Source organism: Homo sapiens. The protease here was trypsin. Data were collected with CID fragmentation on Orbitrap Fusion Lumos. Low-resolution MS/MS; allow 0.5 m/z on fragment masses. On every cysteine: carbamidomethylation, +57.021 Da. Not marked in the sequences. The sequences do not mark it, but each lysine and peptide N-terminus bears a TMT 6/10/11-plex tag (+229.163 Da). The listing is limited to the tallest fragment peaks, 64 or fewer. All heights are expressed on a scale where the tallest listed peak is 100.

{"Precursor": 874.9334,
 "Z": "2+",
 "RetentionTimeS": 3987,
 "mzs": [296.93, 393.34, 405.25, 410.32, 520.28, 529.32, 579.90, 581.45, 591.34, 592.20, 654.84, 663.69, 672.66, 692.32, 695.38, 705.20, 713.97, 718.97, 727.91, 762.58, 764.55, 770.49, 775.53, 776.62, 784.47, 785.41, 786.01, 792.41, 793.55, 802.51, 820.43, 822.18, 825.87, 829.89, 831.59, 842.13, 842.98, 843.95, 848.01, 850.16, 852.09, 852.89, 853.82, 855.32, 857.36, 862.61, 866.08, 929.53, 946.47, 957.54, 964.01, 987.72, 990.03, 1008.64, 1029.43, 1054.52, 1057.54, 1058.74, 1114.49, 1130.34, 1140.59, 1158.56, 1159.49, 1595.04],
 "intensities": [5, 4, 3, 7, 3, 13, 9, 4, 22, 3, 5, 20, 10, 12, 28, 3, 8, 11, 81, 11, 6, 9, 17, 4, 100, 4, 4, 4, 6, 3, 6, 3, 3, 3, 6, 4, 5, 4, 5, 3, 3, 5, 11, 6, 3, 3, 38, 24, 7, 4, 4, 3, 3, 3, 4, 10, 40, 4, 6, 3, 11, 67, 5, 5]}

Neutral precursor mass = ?
A neutral mass of 1747.852 Da follows from (m/z − 1.00728) × 2.

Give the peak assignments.
591.34 [y5]; 692.32 [y6]; 820.43 [y7]; 957.54 [y8]; 1054.52 [y9]; 393.34 [b1]; 581.45 [b3]; 695.38 [b4]; 792.41 [b5]; 929.53 [b6]; 1057.54 [b7]; 529.32 [b7(2+)]; 1158.56 [b8]; 579.90 [b8(2+)]; 727.91 [b11(2+)]; 784.47 [b12(2+)]; 405.25 [y3-H2O]; 802.51 [y7-H2O]; 1140.59 [b8-H2O]; 718.97 [b11-H2O(2+)]; 764.55 [a5]; 775.53 [b12-H2O(2+) or b5-NH3]; 866.08 [p-H2O(2+)]; 592.20 [y5+i]; 1058.74 [b7+i]; 1159.49 [b8+i]

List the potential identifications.
YGMNPHQTPAQLY
ID confidence: very strong, 99%

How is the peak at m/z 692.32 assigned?
mz=692.32; ion=y6; description=the last 6 residues (TPAQLY), charge 1+

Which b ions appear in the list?
b1, b3, b4, b5, b6, b7, b8, b11 and b12.